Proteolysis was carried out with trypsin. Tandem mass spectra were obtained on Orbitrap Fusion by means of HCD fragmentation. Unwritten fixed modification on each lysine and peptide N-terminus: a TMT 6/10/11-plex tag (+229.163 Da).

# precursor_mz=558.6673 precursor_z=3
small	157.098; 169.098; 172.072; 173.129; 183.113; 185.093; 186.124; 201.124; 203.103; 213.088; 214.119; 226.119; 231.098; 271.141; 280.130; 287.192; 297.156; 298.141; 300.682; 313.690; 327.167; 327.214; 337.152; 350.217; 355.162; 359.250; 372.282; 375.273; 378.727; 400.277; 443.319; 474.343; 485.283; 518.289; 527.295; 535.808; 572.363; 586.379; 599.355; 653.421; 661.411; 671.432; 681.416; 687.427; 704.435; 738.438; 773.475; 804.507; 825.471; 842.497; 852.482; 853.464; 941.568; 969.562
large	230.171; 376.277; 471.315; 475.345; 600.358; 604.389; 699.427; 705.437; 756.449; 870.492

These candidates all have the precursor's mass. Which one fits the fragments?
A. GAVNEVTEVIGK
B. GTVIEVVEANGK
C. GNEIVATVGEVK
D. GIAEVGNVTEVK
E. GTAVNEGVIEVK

D, GIAEVGNVTEVK.

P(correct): 99%
Fragment ions: {"157.10": "int. VG", "172.07": "int. GN", "173.13": "int. VT-CO", "183.11": "int. VT-H2O", "186.12": "int. NV-CO", "201.12": "int. VT", "203.10": "int. TE-CO", "213.09": "int. TE-H2O", "214.12": "int. NV", "230.17": "whole tag", "231.10": "int. TE", "271.14": "int. VGN", "287.19": "b1", "359.25": "y1-NH3", "372.28": "a2", "376.28": "y1", "400.28": "b2", "443.32": "a3", "471.32": "b3", "475.35": "y2", "572.36": "a4", "586.38": "y3-H2O", "600.36": "b4", "604.39": "y3", "671.43": "a5", "681.42": "b5-H2O", "687.43": "y4-H2O", "699.43": "b5", "705.44": "y4", "738.44": "b6-H2O", "756.45": "b6", "804.51": "y5", "842.50": "a7", "852.48": "b7-H2O", "853.46": "b7-NH3", "870.49": "b7", "941.57": "a8", "969.56": "b8"}